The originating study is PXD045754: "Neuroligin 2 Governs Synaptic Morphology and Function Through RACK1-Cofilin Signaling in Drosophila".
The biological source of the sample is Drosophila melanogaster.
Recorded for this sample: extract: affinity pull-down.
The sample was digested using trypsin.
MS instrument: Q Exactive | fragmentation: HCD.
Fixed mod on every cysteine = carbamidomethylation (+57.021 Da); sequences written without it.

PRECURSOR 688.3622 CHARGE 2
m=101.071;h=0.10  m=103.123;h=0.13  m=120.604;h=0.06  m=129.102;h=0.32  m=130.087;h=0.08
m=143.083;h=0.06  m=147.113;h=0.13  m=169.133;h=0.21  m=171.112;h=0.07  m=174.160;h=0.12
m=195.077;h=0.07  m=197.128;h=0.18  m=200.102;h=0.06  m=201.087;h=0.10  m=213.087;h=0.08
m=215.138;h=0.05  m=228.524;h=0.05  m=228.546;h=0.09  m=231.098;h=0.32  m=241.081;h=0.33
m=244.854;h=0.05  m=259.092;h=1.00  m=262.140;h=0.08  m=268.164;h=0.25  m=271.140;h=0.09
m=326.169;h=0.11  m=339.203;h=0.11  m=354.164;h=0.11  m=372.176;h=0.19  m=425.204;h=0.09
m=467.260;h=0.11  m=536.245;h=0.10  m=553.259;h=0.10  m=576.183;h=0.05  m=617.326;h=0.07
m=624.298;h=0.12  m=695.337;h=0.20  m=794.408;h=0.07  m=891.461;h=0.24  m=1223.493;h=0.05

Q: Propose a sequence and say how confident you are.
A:
* EEIIPVAAQYDK: 0.99

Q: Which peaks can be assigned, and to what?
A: y1 147.11 | y2 262.14 | y3 425.20 | y4 553.26 | y5 624.30 | y6 695.34 | y7 794.41 | y8 891.46 | b2 259.09 | b3 372.18 | y1-H2O 129.10 | y1-NH3 130.09 | b2-H2O 241.08 | b3-H2O 354.16 | a2 231.10 | int AA 143.08 | int PV-CO 169.13 | int VA 171.11 | int PV 197.13 | int AQ 200.10 | int PVA 268.16 | int AAQ 271.14 | int PVAA 339.20 | int PVAAQ 467.26 | Q immonium 101.07

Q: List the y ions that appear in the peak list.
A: y1, y2, y3, y4, y5, y6, y7 and y8.